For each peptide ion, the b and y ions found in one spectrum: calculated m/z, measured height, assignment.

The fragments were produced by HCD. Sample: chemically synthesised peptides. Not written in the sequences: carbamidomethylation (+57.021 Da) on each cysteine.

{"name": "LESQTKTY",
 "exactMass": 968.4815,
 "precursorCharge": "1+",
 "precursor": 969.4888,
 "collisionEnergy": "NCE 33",
 "mzs": [856.405,788.415,727.362,687.367,640.330,559.272,512.271,458.225,411.224,330.166,283.129,243.134],
 "intensities": [7,100,50,31,9,60,55,28,77,24,14,82],
 "assignment": ["y7+","b7+","y6+","b6+","y5+","b5+","y4+","b4+","y3+","b3+","y2+","b2+"]}

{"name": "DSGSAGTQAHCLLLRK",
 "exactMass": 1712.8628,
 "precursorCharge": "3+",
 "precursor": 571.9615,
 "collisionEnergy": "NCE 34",
 "mzs": [1296.720,1138.651,1010.593,939.556,802.497,799.925,756.409,727.898,684.382,648.864,642.466,620.353,569.829,529.382,505.800,470.281,418.157,416.298,347.120,303.214,260.088,203.066,147.113],
 "intensities": [3,7,27,42,39,3,88,40,81,100,12,29,15,12,13,19,9,11,6,9,5,32,21],
 "assignment": ["y11+","y9+","y8+","y7+","y6+","y15++","y14++","y13++","y12++","y11++","y5+","y10++","y9++","y4+","y8++","y7++","b5+","y3+","b4+","y2+","b3+","b2+","y1+"]}

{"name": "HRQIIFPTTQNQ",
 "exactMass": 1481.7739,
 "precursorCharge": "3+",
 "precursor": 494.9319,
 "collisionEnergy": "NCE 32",
 "mzs": [1094.611,993.563,795.462,648.394,547.809,535.310,497.285,446.761,422.226,398.235,324.701,294.167,268.159,261.119,211.617,147.076],
 "intensities": [1,4,100,53,5,19,17,13,4,53,28,5,17,18,3,32],
 "assignment": ["b9+","b8+","b6+","b5+","b9++","b4+","b8++","b7++","b3+","b6++","b5++","b2+","b4++","y2+","b3++","y1+"]}

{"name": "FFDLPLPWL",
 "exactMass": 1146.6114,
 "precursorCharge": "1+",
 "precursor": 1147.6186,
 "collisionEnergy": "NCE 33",
 "mzs": [738.455,733.392,625.371,620.308,528.318,523.255,415.234,410.171,318.181,295.144],
 "intensities": [1,2,6,28,5,8,97,100,34,16],
 "assignment": ["y6+","b6+","y5+","b5+","y4+","b4+","y3+","b3+","y2+","b2+"]}

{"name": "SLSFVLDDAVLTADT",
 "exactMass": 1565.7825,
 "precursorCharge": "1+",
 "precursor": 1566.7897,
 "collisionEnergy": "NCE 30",
 "mzs": [1047.536,948.467,877.430,762.403,647.376,534.292,435.224,288.155,201.123],
 "intensities": [31,100,35,13,31,80,33,15,11],
 "assignment": ["b10+","b9+","b8+","b7+","b6+","b5+","b4+","b3+","b2+"]}

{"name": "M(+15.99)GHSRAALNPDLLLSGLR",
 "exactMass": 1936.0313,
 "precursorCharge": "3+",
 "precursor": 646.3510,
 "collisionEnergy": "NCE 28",
 "mzs": [1279.621,1166.537,1097.631,983.588,954.457,895.505,886.536,866.995,840.414,798.465,796.914,771.509,753.398,727.330,696.856,658.425,640.314,583.772,549.319,545.341,526.259,492.298,477.732,432.257,420.711,364.169,345.224,342.123,328.650,205.064,175.119],
 "intensities": [4,6,8,68,52,6,21,7,22,10,3,40,6,14,14,57,69,87,6,64,6,54,100,43,25,25,9,3,7,3,9],
 "assignment": ["b12+","b11+","y10+","y9+","b9+","y17++","y8+","y16++","b8+","y15++","b15++","y7+","b14++","b7+","b13++","y6+","b12++","b11++","y10++","y5+","b10++","y9++","b9++","y4+","b8++","b7++","y3+","b3+","b6++","b2+","y1+"]}

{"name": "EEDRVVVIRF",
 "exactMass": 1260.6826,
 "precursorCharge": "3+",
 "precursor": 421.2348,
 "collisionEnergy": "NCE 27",
 "mzs": [732.477,728.357,633.408,629.289,566.827,534.340,530.221,502.306,444.793,435.271,322.187,317.208,315.148,267.674,259.092,218.139,166.086],
 "intensities": [1,2,16,4,11,100,2,16,4,37,5,1,1,2,1,1,3],
 "assignment": ["y6+","b6+","y5+","b5+","y9++","y4+","b4+","y8++","y7++","y3+","y2+","y5++","b5++","y4++","b2+","y3++","y1+"]}